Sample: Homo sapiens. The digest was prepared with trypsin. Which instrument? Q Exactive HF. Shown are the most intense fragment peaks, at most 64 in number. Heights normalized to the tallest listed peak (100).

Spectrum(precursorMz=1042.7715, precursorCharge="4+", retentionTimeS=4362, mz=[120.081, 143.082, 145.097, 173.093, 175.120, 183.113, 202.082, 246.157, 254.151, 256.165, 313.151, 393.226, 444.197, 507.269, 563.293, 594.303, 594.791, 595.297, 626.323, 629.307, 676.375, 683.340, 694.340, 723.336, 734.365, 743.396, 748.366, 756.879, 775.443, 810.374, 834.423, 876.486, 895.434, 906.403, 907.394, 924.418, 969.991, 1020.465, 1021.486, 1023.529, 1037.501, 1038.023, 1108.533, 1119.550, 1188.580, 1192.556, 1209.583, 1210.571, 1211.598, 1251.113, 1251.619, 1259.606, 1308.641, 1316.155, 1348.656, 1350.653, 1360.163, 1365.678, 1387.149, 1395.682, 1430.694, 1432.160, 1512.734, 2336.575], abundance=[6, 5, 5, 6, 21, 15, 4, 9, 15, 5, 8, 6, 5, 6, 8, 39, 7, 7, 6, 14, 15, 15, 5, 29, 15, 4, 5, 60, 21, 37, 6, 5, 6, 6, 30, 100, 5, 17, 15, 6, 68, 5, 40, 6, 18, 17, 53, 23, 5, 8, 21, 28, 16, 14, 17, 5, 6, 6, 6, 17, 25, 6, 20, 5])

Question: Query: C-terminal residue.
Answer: Arginine (R).

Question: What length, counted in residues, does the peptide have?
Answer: Length: 39 residues.

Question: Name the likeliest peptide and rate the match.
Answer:
1) AALPSHVVTM[+15.9949]LDNFPTNLHPMSQLSAAVTALNSESNFAR, firm

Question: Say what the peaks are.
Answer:
ion	m/z
imm(F)	120.081
b2	143.082
int TA-CO	145.097
int TA	173.093
y1	175.120
int NS	202.082
y2	246.157
b3	256.165
int PTN	313.151
y3	393.226
y4	507.269
int PTNLH	563.293
y5	594.303
b12^2	626.323
b7	676.375
b13^2	683.340
y6	723.336
b14-NH3^2	748.366
b14^2	756.879
b8	775.443
y7	810.374
b9	876.486
y8-H2O	906.403
y8-NH3	907.394
y8	924.418
y9-NH3	1020.465
b10	1023.529
y9	1037.501
b19^2	1038.023
y10	1108.533
y11-NH3	1192.556
y11	1209.583
b23-NH3^2	1251.113
b12	1251.619
b23^2	1259.606
y12	1308.641
b24^2	1316.155
b13-NH3	1348.656
b25-H2O^2	1350.653
b13	1365.678
b27^2	1430.694
b14	1512.734